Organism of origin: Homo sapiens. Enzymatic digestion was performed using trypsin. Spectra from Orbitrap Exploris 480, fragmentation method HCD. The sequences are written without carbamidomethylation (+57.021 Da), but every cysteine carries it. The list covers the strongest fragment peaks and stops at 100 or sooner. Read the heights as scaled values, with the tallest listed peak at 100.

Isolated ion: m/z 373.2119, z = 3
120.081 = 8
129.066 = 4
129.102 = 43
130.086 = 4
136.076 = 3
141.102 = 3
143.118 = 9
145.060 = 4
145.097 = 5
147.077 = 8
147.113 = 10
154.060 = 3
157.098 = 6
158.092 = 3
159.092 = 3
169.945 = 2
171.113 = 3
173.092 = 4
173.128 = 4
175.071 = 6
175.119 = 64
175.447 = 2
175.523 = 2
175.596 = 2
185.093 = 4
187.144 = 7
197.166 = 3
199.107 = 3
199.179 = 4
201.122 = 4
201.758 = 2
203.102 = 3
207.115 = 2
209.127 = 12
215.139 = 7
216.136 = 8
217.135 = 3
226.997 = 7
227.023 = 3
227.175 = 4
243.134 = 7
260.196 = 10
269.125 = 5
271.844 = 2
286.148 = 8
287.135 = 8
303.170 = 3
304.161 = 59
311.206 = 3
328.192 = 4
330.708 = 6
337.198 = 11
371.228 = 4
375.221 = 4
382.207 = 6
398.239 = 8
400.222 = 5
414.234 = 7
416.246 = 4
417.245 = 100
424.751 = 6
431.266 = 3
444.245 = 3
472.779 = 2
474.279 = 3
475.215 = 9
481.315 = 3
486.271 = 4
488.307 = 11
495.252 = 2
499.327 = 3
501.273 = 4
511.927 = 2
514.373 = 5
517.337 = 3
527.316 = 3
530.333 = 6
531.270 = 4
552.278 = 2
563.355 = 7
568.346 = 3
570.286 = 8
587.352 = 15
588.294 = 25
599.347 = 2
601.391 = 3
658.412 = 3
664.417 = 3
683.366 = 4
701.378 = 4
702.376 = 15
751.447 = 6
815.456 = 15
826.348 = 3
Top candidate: SSKLDGLLER
Reliability: confident, 99%
Elemental formula: C47H84N14O17 | Mass error: -0.0 ppm | Residues whose order the peaks leave open: none
Matched peaks:
175.119 y(1)+
304.161 y(2)+
417.245 y(3)+
209.127 y(3)++
530.333 y(4)+
587.352 y(5)+
702.376 y(6)+
815.456 y(7)+
175.071 b(2)+
303.170 b(3)+
416.246 b(4)+
531.270 b(5)+
588.294 b(6)+
701.378 b(7)+
158.092 y(1)-NH3+
286.148 y(2)-H2O+
287.135 y(2)-NH3+
400.222 y(3)-NH3+
398.239 b(4)-H2O+
570.286 b(6)-H2O+
683.366 b(7)-H2O+
147.077 a(2)+
143.118 int(GL-CO)
171.113 int(GL)
199.179 int(LL-CO)
215.139 int(LE-CO)
216.136 int(SK)
227.175 int(LL)
243.134 int(LE)
414.234 int(KLDG)
444.245 int(SKLD)